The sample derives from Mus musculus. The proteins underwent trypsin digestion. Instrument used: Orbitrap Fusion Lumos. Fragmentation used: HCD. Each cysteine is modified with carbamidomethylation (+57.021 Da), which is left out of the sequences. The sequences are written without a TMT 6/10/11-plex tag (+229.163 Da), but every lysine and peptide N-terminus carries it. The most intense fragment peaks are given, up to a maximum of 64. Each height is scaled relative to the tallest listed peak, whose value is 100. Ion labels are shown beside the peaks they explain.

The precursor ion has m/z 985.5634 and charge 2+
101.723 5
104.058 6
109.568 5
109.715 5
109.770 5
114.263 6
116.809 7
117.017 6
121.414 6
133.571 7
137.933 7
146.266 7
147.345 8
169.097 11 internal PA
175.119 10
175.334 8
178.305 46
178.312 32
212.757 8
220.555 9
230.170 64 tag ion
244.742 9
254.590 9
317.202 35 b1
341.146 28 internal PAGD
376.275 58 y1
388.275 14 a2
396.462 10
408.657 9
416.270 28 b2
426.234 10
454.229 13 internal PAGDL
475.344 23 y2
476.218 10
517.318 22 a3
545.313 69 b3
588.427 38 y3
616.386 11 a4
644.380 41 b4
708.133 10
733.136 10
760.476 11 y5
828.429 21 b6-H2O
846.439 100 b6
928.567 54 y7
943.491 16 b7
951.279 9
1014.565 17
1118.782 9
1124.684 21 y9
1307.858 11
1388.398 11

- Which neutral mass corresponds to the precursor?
  1969.112 Da, the result of (m/z minus 1.00728) times 2.

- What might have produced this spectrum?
  SVEVSDPVPAGDLVK
Est. probability: 0.99

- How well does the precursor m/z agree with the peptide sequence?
  We calculate m/z 985.5642, so the error is -0.8 ppm.